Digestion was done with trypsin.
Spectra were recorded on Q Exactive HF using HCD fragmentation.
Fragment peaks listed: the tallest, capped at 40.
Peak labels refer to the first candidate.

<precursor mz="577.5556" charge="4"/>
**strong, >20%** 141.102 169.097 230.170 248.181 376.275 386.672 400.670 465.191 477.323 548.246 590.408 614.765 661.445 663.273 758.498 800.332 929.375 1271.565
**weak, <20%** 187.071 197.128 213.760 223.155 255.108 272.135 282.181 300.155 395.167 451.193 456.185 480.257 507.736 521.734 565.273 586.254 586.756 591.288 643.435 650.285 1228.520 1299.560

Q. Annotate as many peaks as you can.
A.
- y1, 376.275
- y2, 477.323
- y3, 590.408
- y4, 661.445
- y5, 758.498
- b2, 272.135
- b4, 548.246
- b5, 663.273
- b6, 800.332
- b6^2, 400.670
- b7, 929.375
- b7^2, 465.191
- b8^2, 521.734
- b9^2, 586.254
- b10, 1228.520
- b10^2, 614.765
- b11, 1299.560
- b11^2, 650.285
- y4-18, 643.435
- b2-17, 255.108
- b7-18^2, 456.185
- a11, 1271.565
- internal PA-28, 141.102
- internal PA, 169.097
- internal EG, 187.071
- internal LPA, 282.181
- internal IEG, 300.155
- internal EGAH, 395.167
- intact tag, 230.170
- b9^2 iso1, 586.756

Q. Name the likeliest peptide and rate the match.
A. DRFEDHEIEGAHLPALTK(+229.16)
Assignment confidence: 0.99